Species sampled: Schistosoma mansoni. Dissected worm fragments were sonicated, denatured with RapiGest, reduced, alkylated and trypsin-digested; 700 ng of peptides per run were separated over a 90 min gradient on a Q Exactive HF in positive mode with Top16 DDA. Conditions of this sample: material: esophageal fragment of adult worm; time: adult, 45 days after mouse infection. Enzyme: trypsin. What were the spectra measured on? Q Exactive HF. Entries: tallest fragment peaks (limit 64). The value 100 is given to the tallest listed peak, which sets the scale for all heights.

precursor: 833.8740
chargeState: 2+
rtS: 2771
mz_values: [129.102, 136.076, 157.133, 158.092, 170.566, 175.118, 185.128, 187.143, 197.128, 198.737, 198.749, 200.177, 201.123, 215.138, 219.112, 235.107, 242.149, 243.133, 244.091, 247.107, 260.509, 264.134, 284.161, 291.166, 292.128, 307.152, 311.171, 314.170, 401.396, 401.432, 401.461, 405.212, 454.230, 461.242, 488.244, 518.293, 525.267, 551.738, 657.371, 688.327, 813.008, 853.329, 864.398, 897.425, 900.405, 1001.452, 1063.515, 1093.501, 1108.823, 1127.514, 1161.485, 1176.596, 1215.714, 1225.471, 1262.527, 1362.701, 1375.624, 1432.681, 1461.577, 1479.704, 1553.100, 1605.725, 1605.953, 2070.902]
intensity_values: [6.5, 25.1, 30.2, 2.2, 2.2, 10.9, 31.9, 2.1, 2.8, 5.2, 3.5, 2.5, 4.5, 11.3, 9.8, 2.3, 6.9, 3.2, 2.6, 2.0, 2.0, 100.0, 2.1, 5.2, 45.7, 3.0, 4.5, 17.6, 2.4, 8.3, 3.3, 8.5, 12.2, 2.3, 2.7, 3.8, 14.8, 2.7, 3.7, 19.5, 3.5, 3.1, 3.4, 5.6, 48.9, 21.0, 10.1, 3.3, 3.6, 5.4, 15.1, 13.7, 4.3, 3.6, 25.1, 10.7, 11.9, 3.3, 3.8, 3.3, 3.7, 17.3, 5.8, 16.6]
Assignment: [+57.0215]-AYLTC[+57.0215]TPDYAYGSK
How sure: 70%
Observed mass: 1665.733 Da
Fragment matches: 291.166 -> y3 +GSK; 454.230 -> y4 +Y; 525.267 -> y5 +A; 688.327 -> y6 +Y; 900.405 -> y8 +PD; 1001.452 -> y9 +T; 1161.485 -> y10 +C[+57.0215]; 1262.527 -> y11 +T; 1375.624 -> y12 +L; 292.128 -> b2 +[+57.0215]-AY; 405.212 -> b3 +L; 864.398 -> b7; 129.102 -> y1-H2O; 488.244 -> b4-H2O; 264.134 -> a2; 187.143 -> internal LT-CO; 197.128 -> internal LT-H2O; 215.138 -> internal LT; 235.107 -> internal YA; 136.076 -> imm(Y)